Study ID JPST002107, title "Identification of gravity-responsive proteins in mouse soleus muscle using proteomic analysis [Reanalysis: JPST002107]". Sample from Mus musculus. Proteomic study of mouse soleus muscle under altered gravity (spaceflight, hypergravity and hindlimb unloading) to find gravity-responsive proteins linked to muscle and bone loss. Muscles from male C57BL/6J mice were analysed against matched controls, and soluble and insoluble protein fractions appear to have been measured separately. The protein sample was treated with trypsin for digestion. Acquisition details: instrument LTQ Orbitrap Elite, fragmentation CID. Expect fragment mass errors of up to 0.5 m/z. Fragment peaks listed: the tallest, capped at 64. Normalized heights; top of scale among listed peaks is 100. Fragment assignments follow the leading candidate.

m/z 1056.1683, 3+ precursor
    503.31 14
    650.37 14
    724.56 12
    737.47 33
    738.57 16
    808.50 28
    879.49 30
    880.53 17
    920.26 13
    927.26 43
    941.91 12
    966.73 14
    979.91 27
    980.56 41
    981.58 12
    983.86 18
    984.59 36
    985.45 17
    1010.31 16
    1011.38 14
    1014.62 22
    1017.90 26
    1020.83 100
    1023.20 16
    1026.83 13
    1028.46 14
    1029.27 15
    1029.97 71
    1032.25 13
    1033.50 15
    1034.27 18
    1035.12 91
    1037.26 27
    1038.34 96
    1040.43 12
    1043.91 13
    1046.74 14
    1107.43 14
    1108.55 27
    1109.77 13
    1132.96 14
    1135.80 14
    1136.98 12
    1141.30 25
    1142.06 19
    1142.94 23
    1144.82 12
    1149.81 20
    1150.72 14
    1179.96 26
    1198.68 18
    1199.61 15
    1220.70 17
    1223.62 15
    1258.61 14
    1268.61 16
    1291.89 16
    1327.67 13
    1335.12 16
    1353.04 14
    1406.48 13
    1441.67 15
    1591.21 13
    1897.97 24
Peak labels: y6 650.37 | y7 +S 737.47 | y8 +A 808.50 | y9 +A 879.49 | y10 +T 980.56 | y12 +M[Oxidation]A 1198.68 | y13 +E 1327.67 | y14 +N 1441.67 | y26^3+ 979.91 | y27^3+ +I 1017.90 | b9 1149.81 | b10 +A 1220.70 | b15^2+ 920.26 | b16^2+ +E 984.59 | b20^2+ 1179.96 | b22^2+ +AS 1258.61 | b8-NH3 or y11-H2O 1033.50 | y7 iso1 738.57 | y9 iso1 880.53 | y10 iso1 981.58 | b9 iso1 1150.72 | y12 iso1 1199.61
Likeliest peptide: DIKEKLC[Carbamidomethyl]YVALDFENEM[Oxidation]ATAASSSSLEK as its M+1 isotope
Conf.: possible, 55%
Not ruled out: DIKEKLC[Carbamidomethyl]YVALDFEN[Deamidated]EM[Oxidation]ATAASSSSLEK (unlikely, 20%); another sequence or form (unlikely, 25%)
Precursor neutral mass: 3165.483 Da (M+1 peak)